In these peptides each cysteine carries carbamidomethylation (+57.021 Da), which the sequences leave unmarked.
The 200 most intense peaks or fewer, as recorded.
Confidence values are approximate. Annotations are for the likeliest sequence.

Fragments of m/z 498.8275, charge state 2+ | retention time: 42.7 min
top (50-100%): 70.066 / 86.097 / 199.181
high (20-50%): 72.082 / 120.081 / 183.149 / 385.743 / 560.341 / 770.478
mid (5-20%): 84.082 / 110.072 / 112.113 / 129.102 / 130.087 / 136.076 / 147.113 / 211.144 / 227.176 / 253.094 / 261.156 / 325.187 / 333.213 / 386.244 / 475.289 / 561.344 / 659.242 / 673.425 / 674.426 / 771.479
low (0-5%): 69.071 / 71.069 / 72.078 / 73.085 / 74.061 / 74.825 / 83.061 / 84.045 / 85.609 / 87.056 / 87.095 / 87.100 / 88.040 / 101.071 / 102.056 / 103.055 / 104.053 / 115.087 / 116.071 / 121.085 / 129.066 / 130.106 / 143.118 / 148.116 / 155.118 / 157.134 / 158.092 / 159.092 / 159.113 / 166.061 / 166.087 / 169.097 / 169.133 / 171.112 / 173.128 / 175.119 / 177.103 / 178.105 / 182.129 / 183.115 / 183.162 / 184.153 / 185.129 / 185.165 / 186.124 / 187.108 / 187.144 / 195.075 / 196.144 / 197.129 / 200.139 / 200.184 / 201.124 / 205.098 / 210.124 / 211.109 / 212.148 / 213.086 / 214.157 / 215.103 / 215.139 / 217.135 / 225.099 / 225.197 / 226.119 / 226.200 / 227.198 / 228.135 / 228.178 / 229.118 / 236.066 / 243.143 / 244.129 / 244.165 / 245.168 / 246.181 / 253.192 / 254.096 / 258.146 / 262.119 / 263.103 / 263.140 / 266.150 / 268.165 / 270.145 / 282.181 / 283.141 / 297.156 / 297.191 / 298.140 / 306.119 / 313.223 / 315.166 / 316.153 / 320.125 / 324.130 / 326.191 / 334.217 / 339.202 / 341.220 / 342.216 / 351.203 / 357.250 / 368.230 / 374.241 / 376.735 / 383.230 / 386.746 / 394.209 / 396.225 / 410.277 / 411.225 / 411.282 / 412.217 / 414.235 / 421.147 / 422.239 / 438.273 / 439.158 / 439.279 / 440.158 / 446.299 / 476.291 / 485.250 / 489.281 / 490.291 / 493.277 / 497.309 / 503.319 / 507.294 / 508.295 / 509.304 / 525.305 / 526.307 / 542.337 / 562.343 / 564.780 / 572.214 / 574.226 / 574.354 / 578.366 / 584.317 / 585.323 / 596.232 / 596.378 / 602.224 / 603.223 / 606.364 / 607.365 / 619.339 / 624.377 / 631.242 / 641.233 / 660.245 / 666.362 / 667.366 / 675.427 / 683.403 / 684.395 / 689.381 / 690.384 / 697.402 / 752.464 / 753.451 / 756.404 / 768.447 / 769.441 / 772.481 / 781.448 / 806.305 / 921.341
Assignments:
70.066	P immonium
71.069	P immonium M+1
72.082	V immonium
73.085	V immonium M+1
84.082	K-NH3 immonium
86.097	L/I immonium
87.100	L/I immonium M+1
129.102	y(1)-H2O
130.087	y(1)-NH3
130.106	y(1)-H2O M+1
143.118	int IG-CO
147.113	y(1)
148.116	y(1) M+1
159.113	int SV-CO
169.097	int SV-H2O
171.112	int IG
173.128	int IS-CO
183.149	int IP-CO
184.153	int IP-CO M+1
187.108	int SV
199.181	a(2)
200.184	a(2) M+1
201.124	int IS
211.144	int IP
212.148	int IP M+1
227.176	b(2)
228.135	int IGG
228.178	b(2) M+1
246.181	y(2)
258.146	int GIS
268.165	int PIG
315.166	int GGIS
325.187	int PIGG
326.191	int PIGG M+1
333.213	y(3)
334.217	y(3) M+1
341.220	int IGGI
376.735	y(8)-H2O 2+
385.743	y(8) 2+
386.244	y(8) 2+ M+1
386.746	y(8) 2+ M+2
438.273	int PIGGI
439.279	int PIGGI M+1
446.299	y(4)
503.319	y(5)
525.305	int PIGGIS
526.307	int PIGGIS M+1
560.341	y(6)
561.344	y(6) M+1
562.343	y(6) M+2
673.425	y(7)
674.426	y(7) M+1
675.427	y(7) M+2
752.464	y(8)-H2O
753.451	y(8)-NH3
770.478	y(8)
771.479	y(8) M+1
772.481	y(8) M+2
ID: IIPIGGISVK 0.99
Monoisotopic mass: 995.6379 Da
Bonds covered: 8 of 9
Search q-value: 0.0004
Observed mass: 995.640 Da
Stretches of unproven order: none

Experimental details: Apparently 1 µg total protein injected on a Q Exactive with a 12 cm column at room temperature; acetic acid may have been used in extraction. Enzyme: trypsin. Fragmented by HCD.